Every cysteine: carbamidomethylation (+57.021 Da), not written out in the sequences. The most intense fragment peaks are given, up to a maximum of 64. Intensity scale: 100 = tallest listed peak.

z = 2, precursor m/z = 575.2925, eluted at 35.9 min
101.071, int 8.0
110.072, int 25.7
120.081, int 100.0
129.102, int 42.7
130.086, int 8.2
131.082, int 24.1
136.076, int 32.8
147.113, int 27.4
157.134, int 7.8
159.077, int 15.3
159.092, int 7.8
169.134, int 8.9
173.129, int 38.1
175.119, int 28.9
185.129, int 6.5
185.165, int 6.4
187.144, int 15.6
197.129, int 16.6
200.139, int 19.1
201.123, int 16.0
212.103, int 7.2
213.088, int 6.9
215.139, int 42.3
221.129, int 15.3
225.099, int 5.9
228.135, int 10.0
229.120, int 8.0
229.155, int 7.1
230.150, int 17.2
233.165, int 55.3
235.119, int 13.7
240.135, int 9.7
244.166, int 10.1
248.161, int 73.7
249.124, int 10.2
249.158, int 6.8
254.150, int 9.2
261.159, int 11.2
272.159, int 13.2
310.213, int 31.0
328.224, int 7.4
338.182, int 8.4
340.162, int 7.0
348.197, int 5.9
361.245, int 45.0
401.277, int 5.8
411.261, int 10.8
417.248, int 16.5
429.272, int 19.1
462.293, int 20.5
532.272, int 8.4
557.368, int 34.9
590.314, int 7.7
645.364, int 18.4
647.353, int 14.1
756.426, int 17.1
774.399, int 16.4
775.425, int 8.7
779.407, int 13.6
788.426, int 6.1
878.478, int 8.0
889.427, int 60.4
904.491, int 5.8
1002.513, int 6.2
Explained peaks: 120.081 immonium F | 175.119 y1 | 233.165 a2 | 261.159 b2 | 348.197 a3 | 417.248 y3 | 532.272 y4 | 645.364 y5 | 774.399 y6 | 889.427 y7 | 1002.513 y8
First choice: FIDELDIER [99%]
Mods: none; Molecular formula: C51H80N12O18; Calculated mass: 1148.5714 Da; Precursor mass error: -0.8 ppm; Intensity explained: 27%; Backbone bonds with an ion: 7 of 8; Organism: Saccharomyces cerevisiae; Order not shown by the fragments: I7-E8

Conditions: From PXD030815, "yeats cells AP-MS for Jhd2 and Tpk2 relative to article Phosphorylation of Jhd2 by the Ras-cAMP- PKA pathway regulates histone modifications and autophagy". Sample species: Saccharomyces cerevisiae. Experimental condition: material: affinity-purified protein complexes from cell lysate; medium: YPD rich medium; time: grown to OD600 1.0; extract: anti-FLAG or IgG bead affinity purification, on-bead trypsin digest. Proteolysis was carried out with trypsin. Setup: Q Exactive HF, HCD.